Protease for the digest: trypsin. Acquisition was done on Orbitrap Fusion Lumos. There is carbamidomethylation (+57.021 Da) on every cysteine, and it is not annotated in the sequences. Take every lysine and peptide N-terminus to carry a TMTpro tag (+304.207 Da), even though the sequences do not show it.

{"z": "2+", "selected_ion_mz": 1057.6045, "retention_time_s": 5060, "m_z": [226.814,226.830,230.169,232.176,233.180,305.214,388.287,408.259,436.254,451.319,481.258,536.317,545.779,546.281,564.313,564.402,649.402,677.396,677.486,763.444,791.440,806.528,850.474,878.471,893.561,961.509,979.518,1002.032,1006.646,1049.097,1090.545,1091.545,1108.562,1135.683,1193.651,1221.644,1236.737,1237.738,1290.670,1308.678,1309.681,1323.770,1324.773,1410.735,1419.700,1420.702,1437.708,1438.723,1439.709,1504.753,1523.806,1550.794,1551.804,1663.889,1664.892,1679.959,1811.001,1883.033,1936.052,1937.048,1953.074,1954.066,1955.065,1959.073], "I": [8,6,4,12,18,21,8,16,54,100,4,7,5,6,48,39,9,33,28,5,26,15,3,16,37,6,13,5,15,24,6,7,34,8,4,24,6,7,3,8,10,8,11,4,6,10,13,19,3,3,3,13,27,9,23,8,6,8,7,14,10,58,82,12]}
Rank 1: MQLNSTEISELIK
Confidence in the match: very high
Other possibilities: nothing close
PTMs: only the fixed ones | Molecular formula: C80[13C]14H162N18[15N]4O29S | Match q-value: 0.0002
Peak assignments:
- 451.319: y1 +K
- 564.402: y2 +I
- 677.486: y3 +L
- 806.528: y4 +E
- 893.561: y5 +S
- 1006.646: y6 +I
- 1135.683: y7 +E
- 1236.737: y8 +T
- 1323.770: y9 +S
- 436.254: b1 +M
- 564.313: b2 +Q
- 677.396: b3 +L
- 791.440: b4 +N
- 878.471: b5 +S
- 979.518: b6 +T
- 1108.562: b7 +E
- 1221.644: b8 +I
- 1308.678: b9 +S
- 1437.708: b10 +E
- 1550.794: b11 +L
- 1663.889: b12 +I
- 961.509: b6-H2O
- 1090.545: b7-H2O
- 1290.670: b9-H2O
- 1419.700: b10-H2O
- 1420.702: b10-NH3
- 408.259: a1
- 536.317: a2
- 649.402: a3
- 763.444: a4
- 850.474: a5
- 1193.651: a8
- 1049.097: prec-NH3(2+)
- 305.214: tag ion
- 1091.545: b7-H2O iso1
- 1237.738: y8 iso1
- 1309.681: b9 iso1
- 1324.773: y9 iso1
- 1438.723: b10 iso1